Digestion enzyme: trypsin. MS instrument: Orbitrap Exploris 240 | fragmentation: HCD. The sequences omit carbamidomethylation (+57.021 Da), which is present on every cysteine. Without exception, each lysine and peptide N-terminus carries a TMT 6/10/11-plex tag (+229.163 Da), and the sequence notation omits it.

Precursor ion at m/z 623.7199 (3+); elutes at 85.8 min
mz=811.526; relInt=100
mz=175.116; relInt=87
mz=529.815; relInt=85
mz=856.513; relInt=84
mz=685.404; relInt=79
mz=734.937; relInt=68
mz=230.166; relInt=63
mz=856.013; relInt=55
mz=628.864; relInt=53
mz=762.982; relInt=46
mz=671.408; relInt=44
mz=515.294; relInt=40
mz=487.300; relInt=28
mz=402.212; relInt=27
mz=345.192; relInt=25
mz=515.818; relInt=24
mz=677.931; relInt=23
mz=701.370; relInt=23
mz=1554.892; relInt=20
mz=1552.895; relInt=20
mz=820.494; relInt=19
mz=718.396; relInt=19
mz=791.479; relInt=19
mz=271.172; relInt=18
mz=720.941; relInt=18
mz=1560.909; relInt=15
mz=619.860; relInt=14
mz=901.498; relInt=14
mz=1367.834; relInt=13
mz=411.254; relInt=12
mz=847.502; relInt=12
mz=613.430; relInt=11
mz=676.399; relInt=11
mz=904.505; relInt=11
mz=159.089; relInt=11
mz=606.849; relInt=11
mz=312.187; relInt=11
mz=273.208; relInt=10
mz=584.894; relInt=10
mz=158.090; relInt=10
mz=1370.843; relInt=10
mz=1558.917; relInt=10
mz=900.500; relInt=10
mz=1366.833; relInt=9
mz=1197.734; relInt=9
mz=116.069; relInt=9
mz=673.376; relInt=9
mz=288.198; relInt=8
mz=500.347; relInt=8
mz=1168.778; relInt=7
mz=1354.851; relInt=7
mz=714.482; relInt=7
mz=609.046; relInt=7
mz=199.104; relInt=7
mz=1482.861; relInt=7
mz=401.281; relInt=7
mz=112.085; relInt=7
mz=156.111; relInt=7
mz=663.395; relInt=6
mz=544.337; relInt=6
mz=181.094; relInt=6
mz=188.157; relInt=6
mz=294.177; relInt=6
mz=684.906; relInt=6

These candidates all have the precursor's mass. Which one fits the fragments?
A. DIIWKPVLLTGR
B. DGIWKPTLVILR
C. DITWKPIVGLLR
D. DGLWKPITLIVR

It is B, DGIWKPTLVILR.

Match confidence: very high
Assigned peaks: y(1) (175.116), y(2) (288.198), y(3) (401.281), y(4) (500.347), y(5) (613.430), y(6) (714.482), y(7) (811.526), y(8) (1168.778), y(8)^2+ (584.894), y(9) (1354.851), y(9)^2+ (677.931), y(11)^2+ (762.982), b(1) (345.192), b(2) (402.212), b(3) (515.294), b(4) (701.370), b(5)^2+ (529.815), b(7)^2+ (628.864), b(8)^2+ (685.404), b(9)^2+ (734.937), b(10)^2+ (791.479), y(1)-NH3 (158.090), y(2)-NH3 (271.172), b(7)-H2O^2+ (619.860), b(8)-H2O^2+ (676.399), a(3) (487.300), a(4) (673.376), int PT-H2O (181.094), int PT (199.104), int PTL-H2O (294.177), int PTL (312.187), int PTLV (411.254), int WK (544.337), immonium R-NH3 (112.085), immonium W (159.089), whole tag (230.166)